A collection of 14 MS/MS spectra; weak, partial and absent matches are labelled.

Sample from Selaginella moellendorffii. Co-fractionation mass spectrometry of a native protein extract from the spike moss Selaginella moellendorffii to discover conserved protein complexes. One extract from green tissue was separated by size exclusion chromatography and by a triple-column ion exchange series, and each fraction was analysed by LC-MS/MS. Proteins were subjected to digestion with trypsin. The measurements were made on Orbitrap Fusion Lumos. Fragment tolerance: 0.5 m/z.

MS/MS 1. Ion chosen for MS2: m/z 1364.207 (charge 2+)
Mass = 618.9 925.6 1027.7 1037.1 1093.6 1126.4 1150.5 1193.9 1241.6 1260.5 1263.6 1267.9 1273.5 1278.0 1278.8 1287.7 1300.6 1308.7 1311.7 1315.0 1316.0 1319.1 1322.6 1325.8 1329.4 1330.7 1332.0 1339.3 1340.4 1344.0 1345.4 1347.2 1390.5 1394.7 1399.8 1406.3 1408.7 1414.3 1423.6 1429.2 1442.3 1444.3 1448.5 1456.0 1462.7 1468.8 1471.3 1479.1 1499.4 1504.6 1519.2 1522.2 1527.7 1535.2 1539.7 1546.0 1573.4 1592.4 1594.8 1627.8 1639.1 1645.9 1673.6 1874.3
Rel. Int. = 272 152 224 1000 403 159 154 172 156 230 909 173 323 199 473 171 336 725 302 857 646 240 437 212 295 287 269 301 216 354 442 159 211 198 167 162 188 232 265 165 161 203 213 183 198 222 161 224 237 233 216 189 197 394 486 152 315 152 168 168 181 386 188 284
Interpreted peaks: 1315.0 (y13), 1263.6 (y25++), 1316.0 (y13 isotope)
Candidate peptides:
1) SDGGIILPTTTQTKPQSGEVVEVGEGK, 0.45
Precursor neutral mass: 2726.399 Da

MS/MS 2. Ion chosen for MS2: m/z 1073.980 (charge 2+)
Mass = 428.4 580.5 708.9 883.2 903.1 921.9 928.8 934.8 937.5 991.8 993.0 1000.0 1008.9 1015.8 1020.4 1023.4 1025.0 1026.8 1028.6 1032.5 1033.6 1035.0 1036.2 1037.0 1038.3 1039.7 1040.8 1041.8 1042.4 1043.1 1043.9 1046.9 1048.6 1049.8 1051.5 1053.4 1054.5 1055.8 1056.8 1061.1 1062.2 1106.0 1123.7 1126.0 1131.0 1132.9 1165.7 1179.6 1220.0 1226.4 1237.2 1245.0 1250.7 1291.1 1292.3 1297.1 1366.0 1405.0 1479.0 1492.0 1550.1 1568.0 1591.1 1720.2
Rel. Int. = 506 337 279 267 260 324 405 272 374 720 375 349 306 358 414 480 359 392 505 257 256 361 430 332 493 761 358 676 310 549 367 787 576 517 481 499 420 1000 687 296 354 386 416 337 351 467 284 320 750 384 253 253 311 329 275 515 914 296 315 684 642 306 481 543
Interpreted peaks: 580.5 (y5), 1479.0 (y14)
Candidate peptides:
1) YM(ox)SEAALGDANEDAIKQGTF, 0.30
Precursor neutral mass: 2145.945 Da

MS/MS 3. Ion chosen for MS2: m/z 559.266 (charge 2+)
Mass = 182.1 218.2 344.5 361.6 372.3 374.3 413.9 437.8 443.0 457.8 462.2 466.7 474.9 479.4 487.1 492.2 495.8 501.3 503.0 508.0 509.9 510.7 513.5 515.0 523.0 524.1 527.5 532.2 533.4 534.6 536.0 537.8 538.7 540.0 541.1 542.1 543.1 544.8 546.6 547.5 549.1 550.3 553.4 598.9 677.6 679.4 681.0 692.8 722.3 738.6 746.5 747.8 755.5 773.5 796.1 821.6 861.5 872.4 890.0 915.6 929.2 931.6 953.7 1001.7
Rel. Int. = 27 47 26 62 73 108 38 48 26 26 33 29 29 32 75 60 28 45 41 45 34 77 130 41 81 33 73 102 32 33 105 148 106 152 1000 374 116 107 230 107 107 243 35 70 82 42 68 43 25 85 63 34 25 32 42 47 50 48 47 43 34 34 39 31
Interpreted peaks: 374.3 (y3 +QAR), 746.5 (y6 +DEQ), 931.6 (y8 +GQ), 372.3 (b4), 872.4 (b8), 550.3 (prec-H2O++)
Candidate peptides:
1) VSGQDEQQAR, 0.80
Precursor neutral mass: 1116.517 Da

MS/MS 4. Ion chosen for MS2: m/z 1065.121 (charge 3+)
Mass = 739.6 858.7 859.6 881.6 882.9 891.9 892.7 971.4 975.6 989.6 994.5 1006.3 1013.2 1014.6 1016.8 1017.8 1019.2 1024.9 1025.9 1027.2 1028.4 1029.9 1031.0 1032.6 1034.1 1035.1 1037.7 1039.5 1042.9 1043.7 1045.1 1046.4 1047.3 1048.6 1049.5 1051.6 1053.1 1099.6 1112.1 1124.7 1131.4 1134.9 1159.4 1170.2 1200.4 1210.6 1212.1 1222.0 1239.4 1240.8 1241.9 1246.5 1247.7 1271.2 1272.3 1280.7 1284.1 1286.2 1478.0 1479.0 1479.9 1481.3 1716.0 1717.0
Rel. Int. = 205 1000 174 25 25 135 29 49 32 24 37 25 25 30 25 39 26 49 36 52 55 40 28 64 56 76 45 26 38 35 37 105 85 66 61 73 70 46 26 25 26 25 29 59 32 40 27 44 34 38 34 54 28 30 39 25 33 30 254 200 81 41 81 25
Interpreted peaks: no assignments
Candidate peptides: no confident match
Precursor neutral mass: 3192.341 Da

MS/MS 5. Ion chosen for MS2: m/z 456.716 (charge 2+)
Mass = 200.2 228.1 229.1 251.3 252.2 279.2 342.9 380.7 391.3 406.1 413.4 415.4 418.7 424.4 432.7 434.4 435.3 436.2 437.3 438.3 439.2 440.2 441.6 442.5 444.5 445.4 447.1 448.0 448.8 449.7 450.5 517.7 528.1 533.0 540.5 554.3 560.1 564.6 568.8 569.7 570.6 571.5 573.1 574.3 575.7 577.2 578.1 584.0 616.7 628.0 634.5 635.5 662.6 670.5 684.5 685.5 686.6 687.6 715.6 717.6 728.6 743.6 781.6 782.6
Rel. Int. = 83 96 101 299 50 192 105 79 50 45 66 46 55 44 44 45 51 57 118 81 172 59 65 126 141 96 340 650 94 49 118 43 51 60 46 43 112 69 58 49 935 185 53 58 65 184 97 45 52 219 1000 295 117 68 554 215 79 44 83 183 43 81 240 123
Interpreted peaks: 577.2 (y5), 634.5 (y6 +G), 781.6 (y7 +F), 279.2 (b2 +MF), 251.3 (a2), 448.0 (prec-H2O++), 635.5 (y6 isotope), 782.6 (y7 isotope)
Candidate peptides:
1) MFGDSSLR, 0.35
Precursor neutral mass: 911.417 Da

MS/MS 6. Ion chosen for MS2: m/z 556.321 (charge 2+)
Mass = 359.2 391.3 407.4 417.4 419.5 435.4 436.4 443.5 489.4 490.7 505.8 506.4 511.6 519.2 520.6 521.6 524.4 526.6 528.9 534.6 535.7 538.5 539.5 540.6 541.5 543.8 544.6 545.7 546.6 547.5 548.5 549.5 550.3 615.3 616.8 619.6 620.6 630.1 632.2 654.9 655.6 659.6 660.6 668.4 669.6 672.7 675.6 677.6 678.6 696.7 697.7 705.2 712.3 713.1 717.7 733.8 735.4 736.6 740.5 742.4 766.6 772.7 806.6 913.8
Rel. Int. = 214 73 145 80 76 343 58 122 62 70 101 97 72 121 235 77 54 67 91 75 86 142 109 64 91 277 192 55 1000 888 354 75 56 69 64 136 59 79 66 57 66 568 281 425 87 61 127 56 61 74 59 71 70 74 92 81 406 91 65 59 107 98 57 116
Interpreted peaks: 417.4 (y3 +EIR), 546.6 (y4 +E), 659.6 (y5 +I), 772.7 (y6 +L), 443.5 (y7++ +L), 435.4 (b4-H2O), 677.6 (b6-H2O), 806.6 (b7-H2O), 436.4 (b4-H2O isotope), 660.6 (y5 isotope)
Candidate peptides:
1) EPLLIEEIR, 0.75
Precursor neutral mass: 1110.627 Da

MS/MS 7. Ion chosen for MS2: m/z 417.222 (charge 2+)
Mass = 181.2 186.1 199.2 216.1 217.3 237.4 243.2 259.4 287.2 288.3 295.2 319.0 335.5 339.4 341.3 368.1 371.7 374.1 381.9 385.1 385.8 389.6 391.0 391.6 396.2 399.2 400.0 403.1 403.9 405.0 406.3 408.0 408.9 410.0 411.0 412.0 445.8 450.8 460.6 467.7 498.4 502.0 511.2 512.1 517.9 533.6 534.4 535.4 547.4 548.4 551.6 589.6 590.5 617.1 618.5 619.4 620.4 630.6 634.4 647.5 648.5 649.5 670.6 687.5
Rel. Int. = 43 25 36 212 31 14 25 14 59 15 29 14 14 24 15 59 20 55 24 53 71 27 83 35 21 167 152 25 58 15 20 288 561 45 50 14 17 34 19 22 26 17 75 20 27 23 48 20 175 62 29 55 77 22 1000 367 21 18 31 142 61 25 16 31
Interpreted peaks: 547.4 (y5), 618.5 (y6 +A), 216.1 (b2 +SQ), 287.2 (b3 +A), 199.2 (b2-NH3), 408.0 (prec-H2O++), 548.4 (y5 isotope), 619.4 (y6 isotope)
Candidate peptides:
1) SQASALEK, 0.35
Precursor neutral mass: 832.429 Da

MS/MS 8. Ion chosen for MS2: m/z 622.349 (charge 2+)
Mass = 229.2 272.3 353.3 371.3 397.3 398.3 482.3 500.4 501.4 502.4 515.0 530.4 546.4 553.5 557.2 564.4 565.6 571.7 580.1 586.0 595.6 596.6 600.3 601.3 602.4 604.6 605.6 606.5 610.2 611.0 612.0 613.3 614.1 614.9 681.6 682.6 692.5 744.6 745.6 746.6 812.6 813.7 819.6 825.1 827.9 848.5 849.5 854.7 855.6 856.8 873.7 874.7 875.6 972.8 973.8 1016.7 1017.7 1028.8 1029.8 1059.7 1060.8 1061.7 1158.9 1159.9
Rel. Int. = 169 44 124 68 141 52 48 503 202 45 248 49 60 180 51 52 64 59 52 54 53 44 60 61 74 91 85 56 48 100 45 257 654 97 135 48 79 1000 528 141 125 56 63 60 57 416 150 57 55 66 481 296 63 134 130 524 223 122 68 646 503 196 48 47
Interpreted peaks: no assignments
Candidate peptides: unassigned
Precursor neutral mass: 1242.683 Da

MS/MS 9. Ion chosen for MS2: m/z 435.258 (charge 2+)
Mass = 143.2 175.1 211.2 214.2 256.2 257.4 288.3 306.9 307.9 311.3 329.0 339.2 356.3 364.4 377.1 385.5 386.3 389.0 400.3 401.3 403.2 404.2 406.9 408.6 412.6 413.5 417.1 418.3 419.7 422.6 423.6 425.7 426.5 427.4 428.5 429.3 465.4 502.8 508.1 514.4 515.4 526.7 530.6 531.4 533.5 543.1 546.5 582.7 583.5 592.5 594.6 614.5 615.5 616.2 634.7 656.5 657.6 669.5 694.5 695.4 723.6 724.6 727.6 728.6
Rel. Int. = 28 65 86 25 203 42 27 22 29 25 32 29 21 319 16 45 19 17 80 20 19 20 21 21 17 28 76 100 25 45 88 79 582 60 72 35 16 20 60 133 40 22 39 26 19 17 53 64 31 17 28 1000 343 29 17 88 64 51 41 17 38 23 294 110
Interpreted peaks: 614.5 (y5), 727.6 (y6 +L), 364.4 (y6++), 143.2 (b2 +AA), 256.2 (b3 +L), 594.6 (b6 +PQI), 723.6 (b7 +E), 426.5 (prec-H2O++), 615.5 (y5 isotope), 724.6 (b7 isotope), 728.6 (y6 isotope)
Candidate peptides:
1) AALPQIEK, 0.35
Precursor neutral mass: 868.501 Da

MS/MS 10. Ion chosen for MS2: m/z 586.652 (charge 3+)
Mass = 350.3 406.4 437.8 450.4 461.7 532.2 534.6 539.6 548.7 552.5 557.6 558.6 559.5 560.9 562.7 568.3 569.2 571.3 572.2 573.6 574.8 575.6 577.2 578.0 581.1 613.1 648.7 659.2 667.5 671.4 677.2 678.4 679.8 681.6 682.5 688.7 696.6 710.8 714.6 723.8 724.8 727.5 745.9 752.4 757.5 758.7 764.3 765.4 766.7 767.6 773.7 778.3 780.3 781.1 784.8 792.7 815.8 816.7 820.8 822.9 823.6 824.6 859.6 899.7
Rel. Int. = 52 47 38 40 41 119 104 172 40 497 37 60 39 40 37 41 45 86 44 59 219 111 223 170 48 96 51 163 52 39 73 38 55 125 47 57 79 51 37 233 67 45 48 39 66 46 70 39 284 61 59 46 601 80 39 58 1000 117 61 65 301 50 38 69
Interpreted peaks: 659.2 (y11++), 723.8 (y12++ +E), 780.3 (y13++ +I), 815.8 (y14++ +A)
Candidate peptides:
1) KAIESLLEEGIDRER, 0.90
Intensity explained: 29%; Backbone bonds with an ion: 4 of 14; Precursor neutral mass: 1756.934 Da

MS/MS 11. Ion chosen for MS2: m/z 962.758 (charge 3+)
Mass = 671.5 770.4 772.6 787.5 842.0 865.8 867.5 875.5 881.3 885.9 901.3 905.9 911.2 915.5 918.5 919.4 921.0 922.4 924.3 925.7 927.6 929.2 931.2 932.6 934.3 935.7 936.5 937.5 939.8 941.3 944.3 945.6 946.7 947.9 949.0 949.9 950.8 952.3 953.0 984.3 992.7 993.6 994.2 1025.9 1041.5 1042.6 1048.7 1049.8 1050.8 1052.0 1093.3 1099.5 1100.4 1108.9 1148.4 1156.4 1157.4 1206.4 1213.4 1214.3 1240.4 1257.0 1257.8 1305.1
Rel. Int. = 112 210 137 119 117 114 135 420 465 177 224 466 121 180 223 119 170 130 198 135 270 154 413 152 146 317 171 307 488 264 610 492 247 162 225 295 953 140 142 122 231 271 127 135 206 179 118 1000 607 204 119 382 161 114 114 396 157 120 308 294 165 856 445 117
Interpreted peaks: no assignments
Candidate peptides: none found
Precursor neutral mass: 2885.252 Da

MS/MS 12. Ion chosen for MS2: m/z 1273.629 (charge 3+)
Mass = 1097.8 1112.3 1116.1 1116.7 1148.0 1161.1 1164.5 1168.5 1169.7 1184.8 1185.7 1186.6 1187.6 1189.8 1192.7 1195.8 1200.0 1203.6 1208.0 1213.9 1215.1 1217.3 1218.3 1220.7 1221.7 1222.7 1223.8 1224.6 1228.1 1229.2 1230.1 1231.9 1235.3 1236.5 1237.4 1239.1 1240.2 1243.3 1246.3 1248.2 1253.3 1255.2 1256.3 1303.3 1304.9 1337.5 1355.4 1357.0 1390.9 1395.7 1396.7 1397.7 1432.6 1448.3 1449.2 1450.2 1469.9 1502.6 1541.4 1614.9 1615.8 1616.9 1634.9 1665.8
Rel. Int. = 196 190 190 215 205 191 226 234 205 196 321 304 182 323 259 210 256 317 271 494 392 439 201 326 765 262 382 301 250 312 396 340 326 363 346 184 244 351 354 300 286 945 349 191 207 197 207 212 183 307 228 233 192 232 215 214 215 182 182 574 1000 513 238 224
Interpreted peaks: no assignments
Candidate peptides: unknown
Precursor neutral mass: 3817.865 Da

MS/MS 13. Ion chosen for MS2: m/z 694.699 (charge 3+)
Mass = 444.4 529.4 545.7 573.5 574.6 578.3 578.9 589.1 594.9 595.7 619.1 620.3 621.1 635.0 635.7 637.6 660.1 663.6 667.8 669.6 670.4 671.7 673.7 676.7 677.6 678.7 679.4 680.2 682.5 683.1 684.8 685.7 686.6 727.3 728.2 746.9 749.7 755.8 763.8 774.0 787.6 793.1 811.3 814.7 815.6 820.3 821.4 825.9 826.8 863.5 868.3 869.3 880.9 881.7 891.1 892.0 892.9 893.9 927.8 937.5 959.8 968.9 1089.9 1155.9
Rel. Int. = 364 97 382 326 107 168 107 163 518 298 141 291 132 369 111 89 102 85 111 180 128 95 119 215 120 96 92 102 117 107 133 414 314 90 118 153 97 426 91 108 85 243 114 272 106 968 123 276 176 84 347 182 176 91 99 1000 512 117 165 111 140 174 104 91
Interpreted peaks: 444.4 (y4), 573.5 (y5 +E), 686.6 (y6 +I), 814.7 (y7 +Q), 927.8 (y8 +L), 635.0 (b10++), 755.8 (b12++ +QI), 820.3 (b13++ +E), 669.6 (y6-NH3), 959.8 (b16-H2O++), 968.9 (b16++ or y16-H2O++), 574.6 (y5 isotope), 815.6 (y7 isotope)
Candidate peptides:
1) QHLFELEEELQIEPSIK, 0.65
Precursor neutral mass: 2081.075 Da

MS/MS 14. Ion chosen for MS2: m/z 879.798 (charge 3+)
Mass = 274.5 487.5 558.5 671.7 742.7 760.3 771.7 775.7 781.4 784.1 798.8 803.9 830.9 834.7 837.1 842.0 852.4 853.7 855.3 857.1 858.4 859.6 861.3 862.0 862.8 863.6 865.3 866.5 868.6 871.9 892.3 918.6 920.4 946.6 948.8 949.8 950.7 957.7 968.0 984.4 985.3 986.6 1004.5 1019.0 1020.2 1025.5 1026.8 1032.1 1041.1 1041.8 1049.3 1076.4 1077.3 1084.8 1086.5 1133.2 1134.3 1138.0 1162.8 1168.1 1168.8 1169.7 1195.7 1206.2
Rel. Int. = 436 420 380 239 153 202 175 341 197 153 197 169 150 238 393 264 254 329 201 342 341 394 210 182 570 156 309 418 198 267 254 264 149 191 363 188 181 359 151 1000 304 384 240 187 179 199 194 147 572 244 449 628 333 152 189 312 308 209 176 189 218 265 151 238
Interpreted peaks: 487.5 (y4), 558.5 (y5 +A), 671.7 (y6 +I), 742.7 (y7 +A), 1168.8 (y11), 918.6 (b9), 892.3 (b17++), 948.8 (b18++ +L), 1076.4 (b21++ +AIA), 1168.1 (b23++ +IA), 984.4 (b19++ or y9)
Candidate peptides:
1) LGFTDLTGIDYSEGAIELAIAIAQR, 0.90
Intensity explained: 23%; Backbone bonds with an ion: 8 of 24; Protein match: Protein-lysine N-methyltransferase SELMODRAFT_114995 (SELMODRAFT_114995, D8R9U9); Precursor neutral mass: 2636.372 Da